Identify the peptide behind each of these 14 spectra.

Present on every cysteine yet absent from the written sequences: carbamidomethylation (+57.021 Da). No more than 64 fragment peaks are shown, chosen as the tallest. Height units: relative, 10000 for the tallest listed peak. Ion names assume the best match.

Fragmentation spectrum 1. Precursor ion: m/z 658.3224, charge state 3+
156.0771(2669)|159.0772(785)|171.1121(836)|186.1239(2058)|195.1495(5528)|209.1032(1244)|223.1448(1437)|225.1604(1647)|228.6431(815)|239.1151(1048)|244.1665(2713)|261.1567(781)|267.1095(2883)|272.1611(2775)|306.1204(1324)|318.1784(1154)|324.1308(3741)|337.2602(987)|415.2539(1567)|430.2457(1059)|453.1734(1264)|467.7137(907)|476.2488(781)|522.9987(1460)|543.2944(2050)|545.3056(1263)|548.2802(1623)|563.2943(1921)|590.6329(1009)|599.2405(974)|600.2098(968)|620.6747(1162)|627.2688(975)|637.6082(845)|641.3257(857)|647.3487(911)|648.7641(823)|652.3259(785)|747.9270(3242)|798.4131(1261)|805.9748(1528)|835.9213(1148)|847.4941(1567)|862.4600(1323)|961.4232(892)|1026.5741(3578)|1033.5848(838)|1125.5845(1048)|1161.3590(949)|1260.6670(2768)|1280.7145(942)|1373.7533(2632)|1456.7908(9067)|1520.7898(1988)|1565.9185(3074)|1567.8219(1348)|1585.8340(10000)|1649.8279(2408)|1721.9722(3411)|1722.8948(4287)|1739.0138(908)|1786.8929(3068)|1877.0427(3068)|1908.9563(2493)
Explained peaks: y14-64 (1585.8340); y13-64 (1456.7908); y15-64 (1722.8948); b3 (324.1308); y15 (1786.8929); y11 (1260.6670); y12 (1373.7533); y14 (1649.8279); y13 (1520.7898); y5 (548.2802); b3-18 (306.1204); b4 (453.1734); b5 (600.2098); y6 (647.3487); p-18(3+) (652.3259); a2 (159.0772)
Potential peptides:
  DAHEM[+15.9949]ITQREVVSQRAS - 90%

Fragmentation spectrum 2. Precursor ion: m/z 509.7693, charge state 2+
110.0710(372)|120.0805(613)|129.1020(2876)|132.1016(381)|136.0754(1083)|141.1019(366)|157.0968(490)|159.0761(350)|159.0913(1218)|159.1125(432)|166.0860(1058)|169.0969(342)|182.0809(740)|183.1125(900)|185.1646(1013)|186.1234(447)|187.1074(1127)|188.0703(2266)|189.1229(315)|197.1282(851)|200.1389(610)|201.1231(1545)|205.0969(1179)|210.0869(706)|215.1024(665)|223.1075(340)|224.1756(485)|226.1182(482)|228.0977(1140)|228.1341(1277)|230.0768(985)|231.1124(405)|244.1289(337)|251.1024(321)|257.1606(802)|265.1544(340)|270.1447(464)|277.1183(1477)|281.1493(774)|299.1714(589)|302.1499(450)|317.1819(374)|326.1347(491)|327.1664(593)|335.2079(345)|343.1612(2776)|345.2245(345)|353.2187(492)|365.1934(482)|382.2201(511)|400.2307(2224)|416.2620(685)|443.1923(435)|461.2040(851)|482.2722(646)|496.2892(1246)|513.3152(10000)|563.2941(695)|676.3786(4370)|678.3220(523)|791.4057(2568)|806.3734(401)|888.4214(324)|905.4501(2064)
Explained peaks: y5 (513.3152); y6 (676.3786); b3 (343.1612); y7 (791.4057); y8 (905.4501); b2 (228.1341); y5-17 (496.2892); imm(Y) (136.0754); int ND (230.0768); y5(2+) (257.1606); y4 (416.2620); a2 (200.1389); int PAGR (382.2201); b3-17 (326.1347); int PAG (226.1182); y1 (132.1016); int PA-28 (141.1019); y3 (345.2245); int PA (169.0969); y8-17 (888.4214)
Potential peptides:
  INDYPAGRL - 99%

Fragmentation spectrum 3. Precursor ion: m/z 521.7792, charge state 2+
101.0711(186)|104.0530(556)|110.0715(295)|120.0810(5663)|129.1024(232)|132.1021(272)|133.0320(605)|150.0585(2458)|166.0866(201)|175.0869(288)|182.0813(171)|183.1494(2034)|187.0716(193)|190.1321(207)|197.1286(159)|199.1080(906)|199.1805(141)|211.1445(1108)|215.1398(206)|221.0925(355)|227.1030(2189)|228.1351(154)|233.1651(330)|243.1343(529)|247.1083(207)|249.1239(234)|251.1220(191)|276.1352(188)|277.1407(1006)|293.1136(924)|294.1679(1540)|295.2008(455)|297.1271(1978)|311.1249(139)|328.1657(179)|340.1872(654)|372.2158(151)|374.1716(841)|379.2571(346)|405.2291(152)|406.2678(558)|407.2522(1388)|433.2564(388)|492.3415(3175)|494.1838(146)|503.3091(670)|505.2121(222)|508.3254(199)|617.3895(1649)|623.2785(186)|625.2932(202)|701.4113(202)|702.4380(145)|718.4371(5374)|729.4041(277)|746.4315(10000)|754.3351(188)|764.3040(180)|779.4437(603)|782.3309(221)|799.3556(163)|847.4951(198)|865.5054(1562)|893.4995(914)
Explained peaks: b6 (746.4315); imm(F) (120.0810); a6 (718.4371); y1 (150.0585); int PE (227.1030); int IP-28 (183.1494); y2 (297.1271); b5 (617.3895); a7 (865.5054); b2 (294.1679); b3 (407.2522); int IP (211.1445); b2-17 (277.1407); b7 (893.4995); int PE-28 (199.1080); int PEF (374.1716); b4-17 (503.3091); int IPE (340.1872); imm(M) (104.0530); a3 (379.2571); imm(H) (110.0715); b6-17 (729.4041); y4-18 (505.2121)
Potential peptides:
  HRIIPEFM - 99%

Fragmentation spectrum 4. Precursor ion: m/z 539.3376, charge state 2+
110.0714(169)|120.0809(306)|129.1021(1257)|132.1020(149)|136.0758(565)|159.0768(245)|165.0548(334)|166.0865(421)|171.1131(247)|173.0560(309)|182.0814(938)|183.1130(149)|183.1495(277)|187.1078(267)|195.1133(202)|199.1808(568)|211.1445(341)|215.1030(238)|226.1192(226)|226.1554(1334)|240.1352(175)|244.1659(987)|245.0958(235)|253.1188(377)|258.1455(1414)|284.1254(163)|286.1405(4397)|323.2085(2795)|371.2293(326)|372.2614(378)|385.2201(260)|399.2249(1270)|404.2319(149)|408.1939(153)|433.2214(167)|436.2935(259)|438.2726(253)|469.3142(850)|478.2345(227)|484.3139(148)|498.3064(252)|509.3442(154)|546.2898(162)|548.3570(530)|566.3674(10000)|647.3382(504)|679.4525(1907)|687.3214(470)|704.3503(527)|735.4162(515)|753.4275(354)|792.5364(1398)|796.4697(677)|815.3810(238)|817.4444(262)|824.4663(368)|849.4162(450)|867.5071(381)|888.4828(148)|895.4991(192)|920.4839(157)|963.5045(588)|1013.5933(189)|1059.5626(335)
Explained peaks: y5 (566.3674); b3 (286.1405); int PPK (323.2085); y6 (679.4525); a3 (258.1455); y7 (792.5364); y2-18 (226.1554); b4 (399.2249); y1-18 (129.1021); y2 (244.1659); y4 (469.3142); y3 (372.2614); int LP (211.1445); a4 (371.2293); b2 (173.0560); int LP-28 (183.1495); int LPPK (436.2935); int GI (171.1131); int PP (195.1133)
Potential peptides:
  DGIILPPKPK - 99%

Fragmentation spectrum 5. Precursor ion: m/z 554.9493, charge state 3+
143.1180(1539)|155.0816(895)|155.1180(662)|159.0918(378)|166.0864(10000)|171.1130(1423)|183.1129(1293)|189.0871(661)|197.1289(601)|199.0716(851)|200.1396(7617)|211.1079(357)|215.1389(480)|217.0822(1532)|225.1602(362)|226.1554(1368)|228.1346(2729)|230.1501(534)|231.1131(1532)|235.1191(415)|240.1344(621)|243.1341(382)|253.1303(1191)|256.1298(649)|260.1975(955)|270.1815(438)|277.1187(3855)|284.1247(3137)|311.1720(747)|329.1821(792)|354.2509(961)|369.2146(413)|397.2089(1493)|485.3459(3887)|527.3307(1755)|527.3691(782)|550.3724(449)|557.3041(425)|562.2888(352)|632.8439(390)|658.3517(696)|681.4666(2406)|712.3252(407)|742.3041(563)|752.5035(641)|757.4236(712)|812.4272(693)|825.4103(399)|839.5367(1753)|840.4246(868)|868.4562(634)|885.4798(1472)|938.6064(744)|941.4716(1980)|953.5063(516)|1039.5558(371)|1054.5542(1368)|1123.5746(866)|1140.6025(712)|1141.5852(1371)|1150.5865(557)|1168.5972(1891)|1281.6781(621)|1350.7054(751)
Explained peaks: y1 (166.0864); a2 (200.1396); y2-18 (277.1187); int PGE (284.1247); b2 (228.1346); b11 (1168.5972); int SE (217.0822); int PGEL (397.2089); b8 (885.4798); int PG (155.0816); int SE-18 (199.0716); b3 (329.1821); b13-18 (1350.7054); b3-18 (311.1720); b7 (757.4236); a11 (1140.6025); int SE-28 (189.0871); b8-17 (868.4562); b12 (1281.6781); int LT-18 (197.1289); b11-18 (1150.5865); int TK (230.1501); int LT (215.1389); int EL (243.1341); b10 (1039.5558); b2-17 (211.1079)
Potential peptides:
  NLTKKGDQPGELSEF - 99%

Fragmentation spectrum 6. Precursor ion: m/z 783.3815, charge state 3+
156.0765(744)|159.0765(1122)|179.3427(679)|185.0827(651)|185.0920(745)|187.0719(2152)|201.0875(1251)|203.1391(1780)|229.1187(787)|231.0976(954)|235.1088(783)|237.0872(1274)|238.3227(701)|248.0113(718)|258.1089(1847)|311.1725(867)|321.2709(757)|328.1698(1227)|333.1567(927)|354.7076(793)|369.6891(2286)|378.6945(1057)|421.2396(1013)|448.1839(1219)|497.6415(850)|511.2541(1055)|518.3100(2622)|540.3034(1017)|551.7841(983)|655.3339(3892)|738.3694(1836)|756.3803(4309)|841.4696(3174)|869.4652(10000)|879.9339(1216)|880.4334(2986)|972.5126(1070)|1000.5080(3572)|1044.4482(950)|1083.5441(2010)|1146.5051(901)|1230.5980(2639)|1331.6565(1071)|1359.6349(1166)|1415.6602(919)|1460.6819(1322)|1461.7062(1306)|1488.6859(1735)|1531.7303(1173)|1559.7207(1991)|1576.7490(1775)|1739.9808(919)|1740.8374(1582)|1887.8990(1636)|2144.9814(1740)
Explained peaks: b7 (869.4652); b6 (756.3803); b5 (655.3339); b8 (1000.5080); a7 (841.4696); b15(2+) isotope (880.4334); b10 (1230.5980); b6-18(2+) (369.6891); int AD (187.0719); b9-18 (1083.5441); b13 (1559.7207); int AAD (258.1089); b6-18 (738.3694); y2 (203.1391); b19 (2144.9814); b12 (1488.6859); b16 (1887.8990); b15-18 (1740.8374); a12 (1460.6819); int EA (201.0875); b5(2+) (328.1698); b15(2+) (879.9339); a13 (1531.7303); b11 (1359.6349); int AD-28 (159.0765); a8 (972.5126); b6(2+) (378.6945); b4 (540.3034); int TE (231.0976)
Potential peptides:
  RHFVDTIMTEEEAKAEAADAL selected as M+1 - 99%

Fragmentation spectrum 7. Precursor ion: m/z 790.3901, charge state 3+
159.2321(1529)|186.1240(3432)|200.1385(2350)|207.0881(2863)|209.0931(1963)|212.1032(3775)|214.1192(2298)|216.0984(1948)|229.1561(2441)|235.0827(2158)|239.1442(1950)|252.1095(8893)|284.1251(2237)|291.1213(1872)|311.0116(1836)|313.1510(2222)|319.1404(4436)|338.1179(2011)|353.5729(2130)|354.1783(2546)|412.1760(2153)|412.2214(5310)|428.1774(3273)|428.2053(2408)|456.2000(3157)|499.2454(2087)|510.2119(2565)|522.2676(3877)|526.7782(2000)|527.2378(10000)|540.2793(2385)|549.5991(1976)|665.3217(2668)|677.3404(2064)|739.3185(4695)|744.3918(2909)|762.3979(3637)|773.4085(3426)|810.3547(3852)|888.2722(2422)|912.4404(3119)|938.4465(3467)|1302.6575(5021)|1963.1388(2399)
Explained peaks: b5 (527.2378); b2 (252.1095); int PDAK (412.2214); y13 (1302.6575); b7 (739.3185); int NGF (319.1404); b8 (810.3547); y8 (762.3979); b9 (938.4465); int PNTD (428.1774); b4 (456.2000); y8-18 (744.3918); b5-17 (510.2119); a4 (428.2053); int PDAKQ (540.2793); int APD (284.1251); int PNT (313.1510); b2-17 (235.0827); a5 (499.2454); b3-18 (291.1213)
Potential peptides:
  HNGFAPDAKQPNTDLGEGKTSAL selected as M+1 - 90%

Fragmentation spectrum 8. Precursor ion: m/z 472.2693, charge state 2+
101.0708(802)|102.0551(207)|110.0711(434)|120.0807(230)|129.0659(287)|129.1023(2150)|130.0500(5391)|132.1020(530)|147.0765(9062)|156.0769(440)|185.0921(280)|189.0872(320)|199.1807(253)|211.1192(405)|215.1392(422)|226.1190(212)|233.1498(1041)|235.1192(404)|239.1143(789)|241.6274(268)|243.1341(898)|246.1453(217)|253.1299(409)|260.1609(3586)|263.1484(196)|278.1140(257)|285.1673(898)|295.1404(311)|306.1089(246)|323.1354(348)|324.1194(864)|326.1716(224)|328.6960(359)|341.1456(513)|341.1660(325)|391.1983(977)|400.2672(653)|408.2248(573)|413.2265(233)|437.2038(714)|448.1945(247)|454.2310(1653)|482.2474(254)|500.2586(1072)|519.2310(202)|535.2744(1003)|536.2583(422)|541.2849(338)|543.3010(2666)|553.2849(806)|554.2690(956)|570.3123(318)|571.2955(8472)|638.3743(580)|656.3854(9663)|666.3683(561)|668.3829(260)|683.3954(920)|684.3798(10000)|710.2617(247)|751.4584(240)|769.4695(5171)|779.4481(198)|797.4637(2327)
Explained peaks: b6 (684.3798); a6 (656.3854); y1 (147.0765); b5 (571.2955); y1-17 (130.0500); a7 (769.4695); y2 (260.1609); a5 (543.3010); b7 (797.4637); b4 (500.2586); b5-17 (554.2690); y2-17 (243.1341); b2 (285.1673); b5-18 (553.2849); a1 (101.0708); b6-18 (666.3683); y1-18 (129.0659); b4-18(2+) (241.6274); b4-18 (482.2474); b3 (413.2265); b7-18 (779.4481)
Potential peptides:
  QRQSAILQ - 99%

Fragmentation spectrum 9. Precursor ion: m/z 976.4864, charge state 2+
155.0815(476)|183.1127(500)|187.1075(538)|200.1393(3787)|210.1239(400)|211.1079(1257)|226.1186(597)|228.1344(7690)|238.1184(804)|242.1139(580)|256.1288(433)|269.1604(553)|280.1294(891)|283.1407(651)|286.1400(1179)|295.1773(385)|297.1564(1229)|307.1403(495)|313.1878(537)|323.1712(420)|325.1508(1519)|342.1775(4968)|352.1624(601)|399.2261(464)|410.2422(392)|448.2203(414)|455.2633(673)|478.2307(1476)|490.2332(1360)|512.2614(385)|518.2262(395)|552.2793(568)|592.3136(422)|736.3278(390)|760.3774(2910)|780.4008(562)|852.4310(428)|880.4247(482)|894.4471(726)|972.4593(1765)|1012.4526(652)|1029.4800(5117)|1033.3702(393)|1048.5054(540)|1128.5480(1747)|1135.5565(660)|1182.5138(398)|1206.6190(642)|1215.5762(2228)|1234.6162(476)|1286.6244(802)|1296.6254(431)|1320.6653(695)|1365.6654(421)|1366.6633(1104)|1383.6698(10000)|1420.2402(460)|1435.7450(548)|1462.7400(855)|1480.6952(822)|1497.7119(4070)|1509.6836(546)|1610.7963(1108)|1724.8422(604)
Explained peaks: y14 (1383.6698); b2 (228.1344); y10 (1029.4800); b3 (342.1775); y15 (1497.7119); a2 (200.1393); y7 (760.3774); y12 (1215.5762); y9 (972.4593); y11 (1128.5480); b3-17 (325.1508); y5 (490.2332); b2-17 (211.1079); y16 (1610.7963); b14 (1462.7400); y15-17 (1480.6952); int PAS-18 (238.1184); y13 (1286.6244); b4 (455.2633); y10-17 (1012.4526); int NPA (283.1407); y17 (1724.8422); int PGS (242.1139); b5-17 (552.2793); b15(2+) (780.4008); int SV (187.1075); int GP (155.0815); int PAS (256.1288); b17(2+) (852.4310); y14-18 (1365.6654); b2-18 (210.1239)
Potential peptides:
  NLNINPASVGPDRNPGSVM - 99%

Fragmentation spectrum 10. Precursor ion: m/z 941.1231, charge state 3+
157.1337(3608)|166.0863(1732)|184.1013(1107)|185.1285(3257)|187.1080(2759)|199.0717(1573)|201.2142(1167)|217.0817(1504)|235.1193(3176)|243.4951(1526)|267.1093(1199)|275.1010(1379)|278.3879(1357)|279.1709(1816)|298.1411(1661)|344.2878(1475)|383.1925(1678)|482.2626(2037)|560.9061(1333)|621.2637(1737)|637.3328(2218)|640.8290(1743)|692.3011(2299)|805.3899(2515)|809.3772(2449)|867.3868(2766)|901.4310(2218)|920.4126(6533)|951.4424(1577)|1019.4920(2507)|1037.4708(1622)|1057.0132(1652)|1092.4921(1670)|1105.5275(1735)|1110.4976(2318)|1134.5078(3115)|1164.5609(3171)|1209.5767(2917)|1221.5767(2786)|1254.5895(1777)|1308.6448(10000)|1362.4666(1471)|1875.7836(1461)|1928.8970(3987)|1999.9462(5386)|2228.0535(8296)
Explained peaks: b12 (1308.6448); b20 (2228.0535); b18 (1999.9462); b17 (1928.8970); a2 (157.1337); b2 (185.1285); int PH (235.1193); b11 (1209.5767); b22(2+) (1221.5767); b8 (867.3868); int SV (187.1080); b10 (1110.4976); int PHEEQA (692.3011); b6 (637.3328); b5-18 (482.2626); y2 (279.1709); y22(2+) (1254.5895); int PHEEQ (621.2637); b20-18(2+) (1105.5275); y1 (166.0863); b4-18 (383.1925); b10-18 (1092.4921); b19(2+) (1057.0132); int ES-18 (199.0717); int ES (217.0817); int HE (267.1093)
Potential peptides:
  AIESVHDDKDVVPHEEQALDVDTIF - 99%

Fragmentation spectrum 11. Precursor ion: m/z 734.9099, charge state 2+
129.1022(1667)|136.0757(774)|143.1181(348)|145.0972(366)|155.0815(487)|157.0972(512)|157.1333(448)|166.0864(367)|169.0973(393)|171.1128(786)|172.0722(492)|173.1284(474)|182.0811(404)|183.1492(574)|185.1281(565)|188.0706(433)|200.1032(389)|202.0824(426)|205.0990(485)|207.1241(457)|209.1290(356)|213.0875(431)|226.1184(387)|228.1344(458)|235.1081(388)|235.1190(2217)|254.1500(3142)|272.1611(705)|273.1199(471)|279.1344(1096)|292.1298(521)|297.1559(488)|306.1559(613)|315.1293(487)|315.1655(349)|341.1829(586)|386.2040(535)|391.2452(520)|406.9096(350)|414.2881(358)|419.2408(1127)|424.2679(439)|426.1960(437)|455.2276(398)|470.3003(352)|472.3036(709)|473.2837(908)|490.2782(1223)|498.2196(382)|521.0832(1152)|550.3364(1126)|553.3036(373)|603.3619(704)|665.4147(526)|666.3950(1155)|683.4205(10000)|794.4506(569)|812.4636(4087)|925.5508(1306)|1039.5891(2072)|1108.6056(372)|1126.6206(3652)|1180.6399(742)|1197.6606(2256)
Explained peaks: y6 (683.4205); y7 (812.4636); y10 (1126.6206); b3-18 (254.1500); y11 (1197.6606); y9 (1039.5891); y8 (925.5508); y6-17 (666.3950); y4 (473.2837); int VA (171.1128); y11-17 (1180.6399); b3 (272.1611); y7-18 (794.4506); int ASNL (386.2040); int SNL-18 (297.1559); b2-18 (155.0815); int ASN (273.1199); int NL (228.1344); int PIGR (424.2679); int SN (202.0824); y10-18 (1108.6056); a2 (145.0972); int SNL (315.1655); int VA-28 (143.1181)
Potential peptides:
  ATVASNLEPIGRIQ - 99%

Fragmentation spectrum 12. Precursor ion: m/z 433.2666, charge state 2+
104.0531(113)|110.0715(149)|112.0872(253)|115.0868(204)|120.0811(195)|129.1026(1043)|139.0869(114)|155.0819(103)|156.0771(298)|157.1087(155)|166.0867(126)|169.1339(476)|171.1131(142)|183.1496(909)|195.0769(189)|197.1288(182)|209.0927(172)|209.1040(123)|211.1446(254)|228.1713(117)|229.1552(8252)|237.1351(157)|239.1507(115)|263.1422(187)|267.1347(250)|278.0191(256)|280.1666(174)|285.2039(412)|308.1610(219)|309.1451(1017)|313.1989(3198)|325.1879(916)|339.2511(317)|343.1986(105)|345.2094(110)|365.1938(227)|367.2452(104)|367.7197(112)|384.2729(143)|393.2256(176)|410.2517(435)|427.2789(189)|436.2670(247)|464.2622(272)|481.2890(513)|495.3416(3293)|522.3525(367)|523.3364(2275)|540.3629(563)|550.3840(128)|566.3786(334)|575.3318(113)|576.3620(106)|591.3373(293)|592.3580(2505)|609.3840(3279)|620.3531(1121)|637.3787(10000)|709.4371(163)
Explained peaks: b6 (637.3787); y2 (229.1552); a5 (495.3416); a6 (609.3840); b3 (313.1989); b5 (523.3364); b6-17 (620.3531); a2 (129.1026); y3-18 (325.1879); int RPIN (481.2890); b4 (410.2517); a3 (285.2039); y2-18 (211.1446); imm(R-17) (112.0872); b4-17 (393.2256); y6 (709.4371); b2-18 (139.0869); b7(2+) (367.7197); y3 (343.1986); int RPI (367.2452)
Potential peptides:
  GVRPINPL - 99%

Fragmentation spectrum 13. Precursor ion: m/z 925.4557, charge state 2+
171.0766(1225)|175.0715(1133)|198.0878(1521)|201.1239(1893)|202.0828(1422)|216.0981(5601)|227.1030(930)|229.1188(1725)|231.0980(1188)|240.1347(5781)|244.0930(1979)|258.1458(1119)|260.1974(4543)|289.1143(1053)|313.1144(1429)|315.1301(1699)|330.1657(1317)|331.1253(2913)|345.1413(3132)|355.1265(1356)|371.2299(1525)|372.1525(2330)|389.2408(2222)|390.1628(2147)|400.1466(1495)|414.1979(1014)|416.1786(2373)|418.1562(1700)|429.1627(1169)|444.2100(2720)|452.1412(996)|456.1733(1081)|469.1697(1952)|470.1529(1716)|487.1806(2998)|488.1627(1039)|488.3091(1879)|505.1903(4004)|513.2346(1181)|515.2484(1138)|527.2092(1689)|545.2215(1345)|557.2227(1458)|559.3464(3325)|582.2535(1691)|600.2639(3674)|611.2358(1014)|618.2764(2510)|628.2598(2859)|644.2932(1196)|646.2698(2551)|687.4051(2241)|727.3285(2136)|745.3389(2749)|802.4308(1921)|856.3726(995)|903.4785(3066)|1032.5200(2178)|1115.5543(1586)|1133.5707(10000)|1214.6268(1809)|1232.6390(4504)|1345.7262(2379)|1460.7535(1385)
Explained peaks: y10 (1133.5707); int EK-18 (240.1347); int NT (216.0981); y2 (260.1974); y11 (1232.6390); b5 (505.1903); b6-18 (600.2639); y5 (559.3464); int TDQ (345.1413); y8 (903.4785); b5-18 (487.1806); int NTD (331.1253); int NTDL (444.2100); b6 (618.2764); y12 (1345.7262); int TDQA (416.1786); b4-18 (372.1525); y6 (687.4051); y3 (389.2408); y9 (1032.5200); b4 (390.1628); int DQ (244.0930); y7 (802.4308); int VT (201.1239); y4 (488.3091); y11-18 (1214.6268); int DL (229.1188); int SNTD (418.1562); int DQA (315.1301); y10-18 (1115.5543); y3-18 (371.2299); int NT-18 (198.0878); int NTD-18 (313.1144); int SN (202.0828); y13 (1460.7535); int TDL (330.1657); int TE (231.0980); b2 (175.0715); int EK (258.1458); b3 (289.1143); b5-17 (488.1627); int DQAV (414.1979)
Potential peptides:
  SSNTDLVTETDQAVEKL - 99%

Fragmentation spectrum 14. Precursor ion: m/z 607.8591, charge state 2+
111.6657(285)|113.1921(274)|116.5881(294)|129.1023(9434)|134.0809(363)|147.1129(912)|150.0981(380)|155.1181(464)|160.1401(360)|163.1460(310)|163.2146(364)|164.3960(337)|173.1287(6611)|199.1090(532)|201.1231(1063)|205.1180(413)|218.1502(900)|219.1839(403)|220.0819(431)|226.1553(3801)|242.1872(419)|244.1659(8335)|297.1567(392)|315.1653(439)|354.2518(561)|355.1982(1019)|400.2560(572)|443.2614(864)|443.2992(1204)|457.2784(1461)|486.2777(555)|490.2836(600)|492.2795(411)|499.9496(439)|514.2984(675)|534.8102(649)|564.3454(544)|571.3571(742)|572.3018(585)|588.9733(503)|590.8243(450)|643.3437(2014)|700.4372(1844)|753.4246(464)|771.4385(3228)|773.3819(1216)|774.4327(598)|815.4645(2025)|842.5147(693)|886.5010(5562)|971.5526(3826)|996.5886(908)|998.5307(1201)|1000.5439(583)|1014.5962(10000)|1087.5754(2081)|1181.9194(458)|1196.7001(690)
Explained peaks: y9 (1014.5962); y1-18 (129.1023); y2 (244.1659); a2 (173.1287); y8 (886.5010); b9 (971.5526); y2-18 (226.1553); y7 (815.4645); y6 (700.4372); int KKAE (457.2784); b2 (201.1231); y3-18 (355.1982); y1 (147.1129); y9-18 (996.5886); int KADK (443.2614); b8 (842.5147); b10(2+) (534.8102); b4 (400.2560); b9(2+) (486.2777); y10(2+) (564.3454); int KAD (315.1653); int IK (242.1872)
Potential peptides:
  SIKADKKAEPK - 99%

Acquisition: Species of origin: Caenorhabditis elegans. Proteins were cut into peptides with chymotrypsin.